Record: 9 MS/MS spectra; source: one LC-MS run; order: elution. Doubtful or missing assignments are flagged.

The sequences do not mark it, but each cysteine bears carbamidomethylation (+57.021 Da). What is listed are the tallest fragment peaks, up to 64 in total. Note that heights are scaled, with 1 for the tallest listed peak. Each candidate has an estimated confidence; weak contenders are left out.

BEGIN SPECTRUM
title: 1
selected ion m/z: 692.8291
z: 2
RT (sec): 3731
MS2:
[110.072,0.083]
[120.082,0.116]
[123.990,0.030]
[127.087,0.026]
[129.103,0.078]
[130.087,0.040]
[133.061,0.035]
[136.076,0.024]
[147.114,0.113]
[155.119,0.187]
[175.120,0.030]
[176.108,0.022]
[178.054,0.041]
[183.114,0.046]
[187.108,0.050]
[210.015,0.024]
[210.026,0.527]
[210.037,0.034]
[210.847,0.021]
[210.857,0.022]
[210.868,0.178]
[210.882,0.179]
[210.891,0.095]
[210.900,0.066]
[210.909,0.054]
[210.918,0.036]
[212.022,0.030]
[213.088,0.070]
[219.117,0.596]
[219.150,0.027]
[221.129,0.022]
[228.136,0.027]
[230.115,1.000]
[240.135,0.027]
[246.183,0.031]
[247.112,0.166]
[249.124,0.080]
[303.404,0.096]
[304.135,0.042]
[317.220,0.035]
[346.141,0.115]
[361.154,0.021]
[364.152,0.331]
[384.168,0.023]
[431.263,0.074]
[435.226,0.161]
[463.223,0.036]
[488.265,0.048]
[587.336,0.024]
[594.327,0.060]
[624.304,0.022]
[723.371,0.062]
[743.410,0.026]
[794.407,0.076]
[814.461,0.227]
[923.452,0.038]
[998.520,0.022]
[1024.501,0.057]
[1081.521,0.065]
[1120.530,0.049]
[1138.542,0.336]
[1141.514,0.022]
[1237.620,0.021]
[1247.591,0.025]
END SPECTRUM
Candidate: M[+15.9949]VGGTEAEYNAVK (confidence 99%)
Molecular formula: C58H93N15O22S
Precursor error: +6.9 ppm
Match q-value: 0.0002
Specificity: one end was not made by the enzyme
Explained peaks: a_2 at 219.117, y_11 at 1138.542, int. AEY at 364.152, b_2 at 247.112, int. AEY-H2O at 346.141, y_1 at 147.114, y_1-H2O at 129.103, y_7 at 794.407, y_4 at 431.263, y_10 at 1081.521, y_6 at 723.371, y_5 at 594.327, y_9 at 1024.501, y_11-H2O at 1120.530, b_2-CH4SO at 183.114, b_3 at 304.135, y_1-NH3 at 130.087, y_8 at 923.452, y_3 at 317.220, y_2 at 246.183, b_3-CH4SO at 240.135, imm. Y at 136.076, b_4 at 361.154, y_12 at 1237.620

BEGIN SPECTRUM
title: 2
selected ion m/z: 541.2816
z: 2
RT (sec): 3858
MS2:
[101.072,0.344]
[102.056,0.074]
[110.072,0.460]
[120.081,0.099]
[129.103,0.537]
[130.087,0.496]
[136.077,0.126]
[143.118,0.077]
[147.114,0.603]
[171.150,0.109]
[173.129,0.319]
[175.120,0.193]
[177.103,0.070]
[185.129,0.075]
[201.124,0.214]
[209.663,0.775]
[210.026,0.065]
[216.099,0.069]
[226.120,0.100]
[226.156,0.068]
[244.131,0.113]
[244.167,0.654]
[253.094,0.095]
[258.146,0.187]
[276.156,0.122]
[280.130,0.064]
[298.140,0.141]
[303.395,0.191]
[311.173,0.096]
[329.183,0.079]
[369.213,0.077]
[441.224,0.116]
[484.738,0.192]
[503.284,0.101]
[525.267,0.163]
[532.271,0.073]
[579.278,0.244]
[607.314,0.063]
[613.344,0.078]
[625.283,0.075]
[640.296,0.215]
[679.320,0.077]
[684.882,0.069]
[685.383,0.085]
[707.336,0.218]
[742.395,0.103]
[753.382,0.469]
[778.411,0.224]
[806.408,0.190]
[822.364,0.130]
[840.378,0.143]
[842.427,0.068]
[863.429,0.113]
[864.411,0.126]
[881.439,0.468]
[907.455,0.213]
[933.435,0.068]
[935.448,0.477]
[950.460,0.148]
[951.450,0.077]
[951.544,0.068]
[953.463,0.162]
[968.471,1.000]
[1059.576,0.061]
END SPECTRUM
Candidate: LSQLDQVEK and a sodium ion in place of a proton (+21.982 Da), position not fixed by the fragments (confidence 90%)
Explained peaks: y_8 at 968.471, y_1 at 147.114, y_1-H2O at 129.103, y_1-NH3 at 130.087, b_8 at 935.448, y_6 at 753.382, y_7 at 881.439, imm. Q at 101.072, a_2 at 173.129, b_5 at 579.278, a_7 at 778.411, b_6 at 707.336, y_5 at 640.296, b_2 at 201.124, a_8 at 907.455, y_8(2+) at 484.738, b_7 at 806.408, y_2-H2O at 258.146, y_8-H2O at 950.460, y_7-NH3 at 864.411, y_2 at 276.156, y_7(2+) at 441.224, y_7-H2O at 863.429, y_4 at 503.284, b_3-H2O at 311.173, b_3 at 329.183, y_8-NH3 at 951.450, imm. E at 102.056, p-H2O(2+) at 532.271, int. SQ at 216.099

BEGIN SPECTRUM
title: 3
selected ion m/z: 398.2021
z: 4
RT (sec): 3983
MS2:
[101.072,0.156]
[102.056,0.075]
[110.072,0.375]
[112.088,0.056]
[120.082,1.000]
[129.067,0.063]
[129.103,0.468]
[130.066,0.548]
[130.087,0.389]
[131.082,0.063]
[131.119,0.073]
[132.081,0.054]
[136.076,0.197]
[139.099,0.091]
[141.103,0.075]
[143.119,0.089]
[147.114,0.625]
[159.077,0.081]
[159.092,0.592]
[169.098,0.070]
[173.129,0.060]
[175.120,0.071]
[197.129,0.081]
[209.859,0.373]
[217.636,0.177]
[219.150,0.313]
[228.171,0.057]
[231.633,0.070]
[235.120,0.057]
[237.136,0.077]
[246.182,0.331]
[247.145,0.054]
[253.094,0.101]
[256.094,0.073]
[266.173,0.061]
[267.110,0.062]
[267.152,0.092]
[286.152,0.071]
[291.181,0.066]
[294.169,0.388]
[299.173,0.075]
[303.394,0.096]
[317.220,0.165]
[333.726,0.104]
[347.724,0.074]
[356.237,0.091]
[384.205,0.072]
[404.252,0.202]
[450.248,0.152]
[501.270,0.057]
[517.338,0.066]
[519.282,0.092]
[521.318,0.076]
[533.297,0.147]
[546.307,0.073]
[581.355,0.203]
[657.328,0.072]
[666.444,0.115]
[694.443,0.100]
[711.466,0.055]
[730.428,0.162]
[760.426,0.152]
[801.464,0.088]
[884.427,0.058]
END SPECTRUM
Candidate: FVHDKQEWDSAVK selected as M+1 (confidence 99%)
Molecular formula: C72H105N19O22
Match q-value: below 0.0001
Explained peaks: imm. F at 120.082, y_1 at 147.114, imm. W at 159.092, y_1-H2O at 129.103, y_1-NH3 at 130.087, imm. H at 110.072, y_2 at 246.182, a_2 at 219.150, y_4 at 404.252, y_3 at 317.220, imm. Q at 101.072, int. HD at 253.094, y_5 at 519.282, int. SA at 159.077, int. VH at 237.136, imm. E at 102.056, b_3 at 384.205, int. SA-CO at 131.082, b_7 at 884.427, y_5-H2O at 501.270, y_2-H2O at 228.171, b_2 at 247.145

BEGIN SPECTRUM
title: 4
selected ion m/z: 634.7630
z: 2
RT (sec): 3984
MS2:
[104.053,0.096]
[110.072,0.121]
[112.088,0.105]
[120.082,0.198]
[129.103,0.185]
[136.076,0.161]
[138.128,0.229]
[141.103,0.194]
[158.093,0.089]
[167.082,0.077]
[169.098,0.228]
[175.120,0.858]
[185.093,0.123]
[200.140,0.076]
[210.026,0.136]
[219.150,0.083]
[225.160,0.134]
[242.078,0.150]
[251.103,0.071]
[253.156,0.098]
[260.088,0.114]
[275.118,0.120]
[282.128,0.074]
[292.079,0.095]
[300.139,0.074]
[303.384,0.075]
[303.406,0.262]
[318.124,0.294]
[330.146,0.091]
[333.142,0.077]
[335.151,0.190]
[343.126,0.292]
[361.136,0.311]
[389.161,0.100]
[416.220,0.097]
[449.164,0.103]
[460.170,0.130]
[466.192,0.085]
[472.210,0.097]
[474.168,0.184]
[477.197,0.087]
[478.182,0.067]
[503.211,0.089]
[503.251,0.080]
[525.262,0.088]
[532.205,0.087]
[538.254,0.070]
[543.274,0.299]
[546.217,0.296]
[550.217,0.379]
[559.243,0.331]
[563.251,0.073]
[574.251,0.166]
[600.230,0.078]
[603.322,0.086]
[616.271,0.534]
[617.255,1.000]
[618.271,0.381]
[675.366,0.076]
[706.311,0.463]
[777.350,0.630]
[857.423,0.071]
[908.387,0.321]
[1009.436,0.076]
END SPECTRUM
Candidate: [+27.9949]-SSGTMAFSHCR (confidence 85%); else other (confidence 15%)
Molecular formula: C50H77N17O18S2
Precursor error: +3.2 ppm
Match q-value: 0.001
Explained peaks: y_1 at 175.120, y_6 at 777.350, y_5 at 706.311, y_4 at 559.243, y_7 at 908.387, b_4 at 361.136, y_2-NH3 at 318.124, b_4-H2O at 343.126, imm. F at 120.082, y_2 at 335.151, b_5-H2O at 474.168, b_3-H2O at 242.078, imm. H at 110.072, b_3 at 260.088, imm. R-NH3 at 112.088, y_3 at 472.210, imm. M at 104.053, y_1-NH3 at 158.093, a_4 at 333.142, y_8 at 1009.436

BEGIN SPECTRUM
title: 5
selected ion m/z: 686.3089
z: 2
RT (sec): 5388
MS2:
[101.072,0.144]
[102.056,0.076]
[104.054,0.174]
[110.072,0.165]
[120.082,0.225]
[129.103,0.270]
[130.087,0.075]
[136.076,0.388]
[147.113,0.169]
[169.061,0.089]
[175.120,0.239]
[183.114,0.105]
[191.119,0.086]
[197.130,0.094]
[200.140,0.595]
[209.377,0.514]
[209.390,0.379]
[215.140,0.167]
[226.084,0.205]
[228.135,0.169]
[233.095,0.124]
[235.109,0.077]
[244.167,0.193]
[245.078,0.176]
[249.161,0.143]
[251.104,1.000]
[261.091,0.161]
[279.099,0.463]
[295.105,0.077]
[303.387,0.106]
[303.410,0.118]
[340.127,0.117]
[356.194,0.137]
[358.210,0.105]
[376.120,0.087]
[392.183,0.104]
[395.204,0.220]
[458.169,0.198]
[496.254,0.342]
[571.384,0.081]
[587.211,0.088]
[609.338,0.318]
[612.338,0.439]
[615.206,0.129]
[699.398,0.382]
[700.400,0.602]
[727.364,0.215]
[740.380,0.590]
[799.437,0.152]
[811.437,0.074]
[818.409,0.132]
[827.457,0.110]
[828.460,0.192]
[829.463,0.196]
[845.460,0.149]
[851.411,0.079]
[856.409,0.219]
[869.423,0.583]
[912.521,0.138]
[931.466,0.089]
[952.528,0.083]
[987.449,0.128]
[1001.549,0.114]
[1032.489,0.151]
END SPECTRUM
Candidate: D[-18.0106]AGNYEMITGYR (confidence 85%); else other (confidence 15%)
Molecular formula: C59H86N16O20S
Precursor error: +7.8 ppm
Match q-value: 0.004
Explained peaks: y_6 at 740.380, y_7 at 869.423, imm. Y at 136.076, y_4 at 496.254, y_5 at 609.338, y_1 at 175.120, y_3 at 395.204, b_3 at 226.084, imm. M at 104.054, y_8 at 1032.489, b_6-NH3 at 615.206, b_4 at 340.127, b_2 at 169.061, y_7-H2O at 851.411, imm. E at 102.056

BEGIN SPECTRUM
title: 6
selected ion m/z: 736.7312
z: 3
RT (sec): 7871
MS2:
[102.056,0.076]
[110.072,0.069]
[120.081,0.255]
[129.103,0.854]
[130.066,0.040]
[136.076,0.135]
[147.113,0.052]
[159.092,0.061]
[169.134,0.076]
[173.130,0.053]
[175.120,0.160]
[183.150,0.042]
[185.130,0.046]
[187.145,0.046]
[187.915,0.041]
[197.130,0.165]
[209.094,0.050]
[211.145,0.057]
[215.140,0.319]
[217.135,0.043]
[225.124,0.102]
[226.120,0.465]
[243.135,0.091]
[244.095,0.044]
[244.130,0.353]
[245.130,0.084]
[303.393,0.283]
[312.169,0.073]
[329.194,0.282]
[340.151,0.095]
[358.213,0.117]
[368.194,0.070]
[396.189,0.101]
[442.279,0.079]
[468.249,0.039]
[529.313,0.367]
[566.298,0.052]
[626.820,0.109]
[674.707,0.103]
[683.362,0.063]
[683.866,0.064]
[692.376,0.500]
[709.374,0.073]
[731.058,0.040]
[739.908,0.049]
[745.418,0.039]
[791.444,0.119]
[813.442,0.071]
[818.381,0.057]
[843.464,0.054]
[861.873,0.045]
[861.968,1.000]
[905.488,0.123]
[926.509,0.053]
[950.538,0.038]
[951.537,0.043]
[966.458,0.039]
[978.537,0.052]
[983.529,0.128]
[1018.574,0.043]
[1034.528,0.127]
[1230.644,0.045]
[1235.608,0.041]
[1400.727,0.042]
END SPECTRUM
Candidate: no reliable match

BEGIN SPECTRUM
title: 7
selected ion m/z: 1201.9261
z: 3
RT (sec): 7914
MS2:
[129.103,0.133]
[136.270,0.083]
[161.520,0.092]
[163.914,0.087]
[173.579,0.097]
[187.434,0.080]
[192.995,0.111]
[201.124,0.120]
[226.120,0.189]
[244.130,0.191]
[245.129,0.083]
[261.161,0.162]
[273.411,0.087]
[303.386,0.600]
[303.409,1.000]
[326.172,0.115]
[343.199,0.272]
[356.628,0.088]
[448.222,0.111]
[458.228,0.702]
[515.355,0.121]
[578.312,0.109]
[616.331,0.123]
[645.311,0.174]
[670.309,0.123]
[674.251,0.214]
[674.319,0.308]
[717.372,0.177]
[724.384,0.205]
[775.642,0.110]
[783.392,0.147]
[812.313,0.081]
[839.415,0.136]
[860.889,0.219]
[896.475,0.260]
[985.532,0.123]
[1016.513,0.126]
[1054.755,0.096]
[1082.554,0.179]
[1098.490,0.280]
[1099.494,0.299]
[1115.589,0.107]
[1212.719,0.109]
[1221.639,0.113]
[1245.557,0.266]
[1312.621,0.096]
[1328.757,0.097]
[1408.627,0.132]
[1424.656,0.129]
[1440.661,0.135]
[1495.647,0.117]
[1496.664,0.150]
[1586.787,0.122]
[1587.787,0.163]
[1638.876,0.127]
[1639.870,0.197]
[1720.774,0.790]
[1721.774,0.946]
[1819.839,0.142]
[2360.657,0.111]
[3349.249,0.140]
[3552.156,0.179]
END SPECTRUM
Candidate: DKVDPDLIN[+0.9840]AGKESVTVVPGASYFGSDDSFAMIR selected as M+2 (confidence 80%); else DKVDPDLINAGKESVTVVPGASYFGSDDSFAMIR selected as M+3 (confidence 10%)
The 1 Da shift has two readings: isotope or deamidation.
Explained peaks (top candidate): y_16 isotope at 1721.774, y_16 at 1720.774, b_4 at 458.228, y_10 isotope at 1099.494, y_10 at 1098.490, b_3 at 343.199, y_11 at 1245.557, b_8 at 896.475, y_16(2+) at 860.889, y_6 at 724.384, b_2 at 244.130, b_2-H2O at 226.120, b_7 at 783.392, y_17 at 1819.839, y_7 at 839.415, y_12 at 1408.627, b_6 at 670.309, y_13 at 1495.647, b_3-NH3 at 326.172

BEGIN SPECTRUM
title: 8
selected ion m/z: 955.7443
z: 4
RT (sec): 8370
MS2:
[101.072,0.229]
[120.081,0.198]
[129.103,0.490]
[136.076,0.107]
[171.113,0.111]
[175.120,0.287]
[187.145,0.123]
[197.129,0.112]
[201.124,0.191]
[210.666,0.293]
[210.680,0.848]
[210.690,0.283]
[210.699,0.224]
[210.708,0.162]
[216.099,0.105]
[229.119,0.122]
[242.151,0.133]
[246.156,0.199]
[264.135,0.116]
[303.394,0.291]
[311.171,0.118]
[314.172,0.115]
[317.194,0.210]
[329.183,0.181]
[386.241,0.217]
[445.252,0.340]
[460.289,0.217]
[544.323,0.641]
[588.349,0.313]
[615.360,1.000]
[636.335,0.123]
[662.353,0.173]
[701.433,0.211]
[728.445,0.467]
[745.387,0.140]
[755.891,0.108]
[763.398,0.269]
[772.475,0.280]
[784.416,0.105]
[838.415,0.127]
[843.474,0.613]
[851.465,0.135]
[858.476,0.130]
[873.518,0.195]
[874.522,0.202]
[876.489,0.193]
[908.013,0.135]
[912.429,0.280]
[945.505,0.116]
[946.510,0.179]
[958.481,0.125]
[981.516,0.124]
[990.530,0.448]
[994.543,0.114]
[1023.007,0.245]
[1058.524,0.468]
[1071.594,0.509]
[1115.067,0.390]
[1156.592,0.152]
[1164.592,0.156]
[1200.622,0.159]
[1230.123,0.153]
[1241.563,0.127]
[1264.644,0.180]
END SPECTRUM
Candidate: SGKIFETINPTTAEVIAEIQCADKEDIDIAVQAAR selected as M+3 (confidence 99%)
Molecular formula: C164H270N44O58S
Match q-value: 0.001
Explained peaks: y_6 at 615.360, y_5 at 544.323, y_8 at 843.474, y_10 at 1071.594, y_19(2+) at 1058.524, y_7 at 728.445, b_9 at 990.530, y_20(2+) at 1115.067, y_4 at 445.252, y_1 at 175.120, b_7 at 763.398, y_18(2+) at 1023.007, imm. Q at 101.072, b_4 at 386.241, y_3 at 317.194, y_2 at 246.156, imm. F at 120.081, b_8 at 876.489, int. EV-CO at 201.124, int. TIN at 329.183, y_23(2+) at 1264.644, b_6 at 662.353, y_11 at 1200.622, y_21(2+) at 1164.592, b_14(2+) at 745.387, b_16(2+) at 851.465, int. IQ at 242.151, b_8-H2O at 858.476, y_17(2+) at 958.481, b_12-H2O(2+) at 636.335, int. EV at 229.119, int. TIN-H2O at 311.171, int. IAE at 314.172, int. AV at 171.113

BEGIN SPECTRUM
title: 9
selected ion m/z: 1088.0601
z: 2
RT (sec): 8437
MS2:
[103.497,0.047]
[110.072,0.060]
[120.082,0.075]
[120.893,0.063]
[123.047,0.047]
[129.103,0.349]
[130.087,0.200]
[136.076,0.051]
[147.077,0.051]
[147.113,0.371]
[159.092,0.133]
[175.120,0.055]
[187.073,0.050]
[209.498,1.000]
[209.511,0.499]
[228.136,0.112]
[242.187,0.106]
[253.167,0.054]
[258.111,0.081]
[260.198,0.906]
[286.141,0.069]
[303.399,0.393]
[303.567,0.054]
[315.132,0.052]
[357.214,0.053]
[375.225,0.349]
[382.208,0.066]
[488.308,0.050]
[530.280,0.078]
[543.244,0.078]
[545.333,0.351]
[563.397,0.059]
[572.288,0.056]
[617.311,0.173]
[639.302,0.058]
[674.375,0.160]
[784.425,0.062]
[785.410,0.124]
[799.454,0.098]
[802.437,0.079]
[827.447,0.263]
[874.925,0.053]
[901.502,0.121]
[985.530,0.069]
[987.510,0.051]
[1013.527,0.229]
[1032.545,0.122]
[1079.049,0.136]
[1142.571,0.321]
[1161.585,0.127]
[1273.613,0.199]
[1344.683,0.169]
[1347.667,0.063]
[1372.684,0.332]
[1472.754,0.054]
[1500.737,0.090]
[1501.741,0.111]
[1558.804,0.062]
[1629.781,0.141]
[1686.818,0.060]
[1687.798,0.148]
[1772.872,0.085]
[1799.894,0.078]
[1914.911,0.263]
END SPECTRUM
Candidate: LREMSPLWEMVQEGIDLK selected as M+1 (confidence 99%)
Molecular formula: C96H156N24O29S2
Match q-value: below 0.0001
Explained peaks: y_2 at 260.198, y_1 at 147.113, y_5 at 545.333, y_1-H2O at 129.103, y_3 at 375.225, b_11 at 1372.684, b_9 at 1142.571, b_7 at 827.447, b_16 at 1914.911, b_8 at 1013.527, y_1-NH3 at 130.087, b_10 at 1273.613, b_5 at 617.311, a_11 at 1344.683, y_6 at 674.375, b_13 at 1629.781, p-NH3(2+) at 1079.049, imm. W at 159.092, y_10 at 1161.585, y_7-NH3 at 785.410, y_9 at 1032.545, y_8 at 901.502, int. VQ at 228.136, b_12 isotope at 1501.741, y_2-H2O at 242.187, a_7 at 799.454, b_12 at 1500.737, int. QE at 258.111, y_7 at 802.437, b_4 at 530.280, b_15 at 1799.894, a_8 at 985.530, int. GID at 286.141, b_3-NH3 at 382.208, y_11 at 1347.667, y_7-H2O at 784.425, b_14 at 1686.818, y_10-H2O(2+) at 572.288, b_2-NH3 at 253.167, a_12 at 1472.754, y_3-H2O at 357.214, int. QEG at 315.132, int. EG at 187.073, y_4 at 488.308

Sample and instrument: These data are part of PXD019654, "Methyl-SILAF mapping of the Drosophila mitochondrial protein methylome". This one is from Drosophila melanogaster. Cleaved with trypsin. The technique used to fragment the peptides was HCD.